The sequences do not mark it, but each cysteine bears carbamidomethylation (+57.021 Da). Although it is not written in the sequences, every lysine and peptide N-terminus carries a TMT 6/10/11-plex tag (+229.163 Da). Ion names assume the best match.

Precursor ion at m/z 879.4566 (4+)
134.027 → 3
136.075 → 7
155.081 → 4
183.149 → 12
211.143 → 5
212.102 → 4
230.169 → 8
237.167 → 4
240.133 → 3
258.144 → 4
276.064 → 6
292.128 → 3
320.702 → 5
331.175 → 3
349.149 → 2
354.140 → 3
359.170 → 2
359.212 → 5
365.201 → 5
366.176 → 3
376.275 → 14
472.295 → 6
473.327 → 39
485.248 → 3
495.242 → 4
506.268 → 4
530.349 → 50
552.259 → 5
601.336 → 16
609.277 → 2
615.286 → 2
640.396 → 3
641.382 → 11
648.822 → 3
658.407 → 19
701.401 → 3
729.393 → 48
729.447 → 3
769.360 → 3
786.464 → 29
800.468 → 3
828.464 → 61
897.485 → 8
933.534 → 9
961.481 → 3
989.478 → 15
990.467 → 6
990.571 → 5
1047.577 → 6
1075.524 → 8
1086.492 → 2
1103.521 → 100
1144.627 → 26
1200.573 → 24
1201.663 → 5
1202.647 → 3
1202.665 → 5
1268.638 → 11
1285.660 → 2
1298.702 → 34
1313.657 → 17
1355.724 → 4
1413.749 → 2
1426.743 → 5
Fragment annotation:
- Y immonium, 136.075
- internal-GP, 155.081
- internal-PI-CO, 183.149
- internal-PI, 211.143
- internal-GGP, 212.102
- cleaved tag, 230.169
- y(2)++, 237.167
- internal-ISG-H2O, 240.133
- internal-ISG, 258.144
- internal-CN[Deamidated], 276.064
- internal-YQ, 292.128
- internal-YQG, 349.149
- internal-PGGF, 359.170
- b(1), 359.212
- internal-PGPGG, 366.176
- y(1), 376.275
- b(2), 472.295
- y(2), 473.327
- y(3), 530.349
- b(3), 601.336
- y(4)-H2O, 640.396
- y(4)-NH3, 641.382
- y(4), 658.407
- a(4), 701.401
- b(4), 729.393
- y(5), 729.447
- y(6), 786.464
- a(5), 800.468
- b(5), 828.464
- y(7), 933.534
- y(9), 1047.577
- a(7), 1075.524
- b(7)-NH3, 1086.492
- b(7), 1103.521
- y(10), 1144.627
- b(8), 1200.573
- a(9), 1285.660
- y(12), 1298.702
- b(9), 1313.657
- y(13), 1355.724
- b(10), 1426.743
Call: ELEQVCN[Deamidated]PIISGLYQGAGGPGPGGFGAQGPK
Estimated probability: 0.90
PTMs: deamidation on N7; Formula: C150[13C]8H246N38[15N]2O48S; Mass error: +0.1 ppm; Matched intensity: 85%; Bond coverage: 20 of 30; Measured neutral mass: 3513.797 Da; Residues whose order the peaks leave open: C6-N7, S11-G18, P20-G21

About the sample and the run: The specimen is from Homo sapiens. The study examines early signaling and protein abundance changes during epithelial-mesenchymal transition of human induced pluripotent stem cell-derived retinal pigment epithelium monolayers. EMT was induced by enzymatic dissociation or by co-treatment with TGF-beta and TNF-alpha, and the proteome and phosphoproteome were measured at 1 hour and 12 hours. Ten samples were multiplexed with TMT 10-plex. Experimental condition: strain: hiPSC-derived retinal pigment epithelium (from IMR-90 fibroblast iPSCs); material: cells. enzyme=trypsin. The instrument was Q Exactive. Processing: isotope clusters collapsed and converted to charge 1; other peaks left as measured.